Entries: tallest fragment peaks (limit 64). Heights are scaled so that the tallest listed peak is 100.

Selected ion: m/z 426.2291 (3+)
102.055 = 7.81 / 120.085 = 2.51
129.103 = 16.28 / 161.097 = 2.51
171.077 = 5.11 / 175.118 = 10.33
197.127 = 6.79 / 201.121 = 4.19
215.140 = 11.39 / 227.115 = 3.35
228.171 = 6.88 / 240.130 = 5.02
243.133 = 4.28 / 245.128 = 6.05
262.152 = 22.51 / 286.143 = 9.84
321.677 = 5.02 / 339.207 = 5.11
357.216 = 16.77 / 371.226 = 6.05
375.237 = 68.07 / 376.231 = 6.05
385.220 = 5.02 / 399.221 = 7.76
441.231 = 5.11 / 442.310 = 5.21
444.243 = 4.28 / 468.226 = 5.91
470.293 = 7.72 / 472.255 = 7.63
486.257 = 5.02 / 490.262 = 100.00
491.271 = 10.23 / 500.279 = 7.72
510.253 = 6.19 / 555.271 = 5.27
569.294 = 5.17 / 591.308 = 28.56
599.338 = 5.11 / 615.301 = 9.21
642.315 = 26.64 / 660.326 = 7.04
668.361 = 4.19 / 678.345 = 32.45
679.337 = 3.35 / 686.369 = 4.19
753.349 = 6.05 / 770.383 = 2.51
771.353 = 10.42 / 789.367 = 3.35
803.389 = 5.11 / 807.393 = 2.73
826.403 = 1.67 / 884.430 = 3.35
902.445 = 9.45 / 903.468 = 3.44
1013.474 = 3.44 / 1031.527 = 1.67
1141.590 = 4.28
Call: VGEIISSESLSR 0.98
Modifications: none | Backbone bonds with an ion: 7 of 11 | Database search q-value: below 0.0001 | Protein match: Formin 1 (A0A8C1M9V6) | Position in protein: 680-691 | Measured neutral mass: 1275.665 Da
Peak assignments: imm E = 102.055, a2 = 129.103, y1 = 175.118, y2-NH3 = 245.128, y2 = 262.152, b3 = 286.143, a4 = 371.226, y3 = 375.237, b4 = 399.221, y5 = 591.308, b6 = 599.338, y6-H2O = 660.326, b7-H2O = 668.361, y6 = 678.345, b7 = 686.369, b9-H2O = 884.430, b9 = 902.445

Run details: Taxonomy: Cyprinus carpio. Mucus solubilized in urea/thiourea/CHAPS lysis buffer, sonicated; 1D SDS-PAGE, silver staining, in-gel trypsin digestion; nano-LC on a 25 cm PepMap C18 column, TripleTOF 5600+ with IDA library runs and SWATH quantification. Experimental condition: material: skin mucus; treatment: non-exposed control; group: non-exposed control. Digestion enzyme: trypsin. Mass spectrometer: TripleTOF 5600.